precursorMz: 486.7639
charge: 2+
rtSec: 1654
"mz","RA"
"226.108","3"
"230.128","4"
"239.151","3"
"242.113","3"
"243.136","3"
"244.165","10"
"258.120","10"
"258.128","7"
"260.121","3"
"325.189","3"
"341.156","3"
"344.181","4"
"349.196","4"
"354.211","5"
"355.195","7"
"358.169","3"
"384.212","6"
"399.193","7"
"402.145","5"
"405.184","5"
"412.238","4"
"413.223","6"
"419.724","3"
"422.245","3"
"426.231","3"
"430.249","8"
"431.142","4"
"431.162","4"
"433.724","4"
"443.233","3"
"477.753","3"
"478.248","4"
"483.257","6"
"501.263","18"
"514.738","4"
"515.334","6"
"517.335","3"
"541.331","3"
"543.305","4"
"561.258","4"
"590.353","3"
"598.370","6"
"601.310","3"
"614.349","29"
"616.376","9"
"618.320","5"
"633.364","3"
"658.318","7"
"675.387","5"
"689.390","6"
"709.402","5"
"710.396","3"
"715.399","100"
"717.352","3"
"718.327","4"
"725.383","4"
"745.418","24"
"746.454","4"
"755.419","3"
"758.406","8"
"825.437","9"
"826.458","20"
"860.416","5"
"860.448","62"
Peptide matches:
* AWTLEQPK - probable, 90%
Elemental formula: C45H69N11O13 | Calculated mass: 971.5076 Da | Error: +5.8 ppm | Explained intensity: 39% | Bond coverage: 4 of 7 | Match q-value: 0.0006 | Neutral mass: 971.513 Da | Residues the ladder does not order: A1-W2, E5-Q6, P7-K8
Fragment assignments: 230.128 [a2], 244.165 [y2], 258.120 [b2], 341.156 [b3-H2O], 344.181 [int(TLE)], 349.196 [y6-H2O^2], 354.211 [y3-H2O], 355.195 [y3-NH3], 477.753 [parent-H2O^2], 478.248 [parent-NH3^2], 483.257 [y4-H2O], 501.263 [y4], 614.349 [y5], 715.399 [y6]

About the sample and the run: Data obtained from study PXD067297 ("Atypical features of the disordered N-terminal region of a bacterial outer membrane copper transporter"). The biological source of the sample is Caulobacter vibrioides NA1000. Protein digestion was performed with trypsin. Source instrument: timsTOF Pro.